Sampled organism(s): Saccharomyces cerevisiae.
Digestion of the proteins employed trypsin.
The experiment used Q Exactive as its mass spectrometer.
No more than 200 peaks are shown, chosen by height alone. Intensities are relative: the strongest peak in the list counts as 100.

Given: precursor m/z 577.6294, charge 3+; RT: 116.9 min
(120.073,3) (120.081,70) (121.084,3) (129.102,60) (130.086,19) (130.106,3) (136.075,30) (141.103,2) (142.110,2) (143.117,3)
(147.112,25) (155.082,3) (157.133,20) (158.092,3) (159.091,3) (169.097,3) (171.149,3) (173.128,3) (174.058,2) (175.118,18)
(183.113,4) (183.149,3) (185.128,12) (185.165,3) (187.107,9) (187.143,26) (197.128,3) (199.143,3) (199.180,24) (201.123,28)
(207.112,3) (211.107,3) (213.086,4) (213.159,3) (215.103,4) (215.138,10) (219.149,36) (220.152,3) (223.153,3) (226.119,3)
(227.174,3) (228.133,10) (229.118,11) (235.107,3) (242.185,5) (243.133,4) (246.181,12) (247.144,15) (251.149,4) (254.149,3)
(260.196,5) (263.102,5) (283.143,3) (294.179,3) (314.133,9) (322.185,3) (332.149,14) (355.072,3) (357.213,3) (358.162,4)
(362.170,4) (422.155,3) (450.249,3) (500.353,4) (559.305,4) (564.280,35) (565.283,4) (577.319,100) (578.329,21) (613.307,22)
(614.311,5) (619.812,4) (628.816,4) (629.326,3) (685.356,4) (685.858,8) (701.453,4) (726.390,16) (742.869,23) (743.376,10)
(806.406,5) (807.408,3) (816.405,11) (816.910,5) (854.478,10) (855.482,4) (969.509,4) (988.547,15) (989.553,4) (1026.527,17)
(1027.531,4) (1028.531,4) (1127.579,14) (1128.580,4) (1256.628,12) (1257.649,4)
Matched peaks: 120.081 = immonium F, 121.084 = immonium F+i, 136.075 = immonium Y, 158.092 = y1-NH3, 175.118 = y1, 219.149 = a2, 220.152 = a2+i, 247.144 = b2, 322.185 = y2, 357.213 = int DKI, 358.162 = int DIE, 362.170 = b3, 450.249 = y3, 613.307 = y4, 614.311 = y4+i, 619.812 = y10-H2O^2, 628.816 = y10^2, 685.356 = y11^2, 726.390 = y5, 742.869 = y12^2, 743.376 = y12^2+i, 816.405 = y13^2, 816.910 = y13^2+i, 854.478 = y6, 855.482 = y6+i, 969.509 = y7, 1026.527 = y8, 1027.531 = y8+i, 1028.531 = y8+2i, 1127.579 = y9, 1128.580 = y9+i, 1256.628 = y10
First choice: VFDIETGDKIYQFR [99%]
Modified residues: none | Chemical formula: C80H119N19O24 | Theoretical neutral mass: 1729.8675 Da | Matched intensity: 38% | Bond coverage: 13 of 13 | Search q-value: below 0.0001 | Protein: Autophagy-related protein 18 (ATG18, P43601) | Species: Saccharomyces cerevisiae | Neutral mass: 1729.866 Da | Order taken from the database: none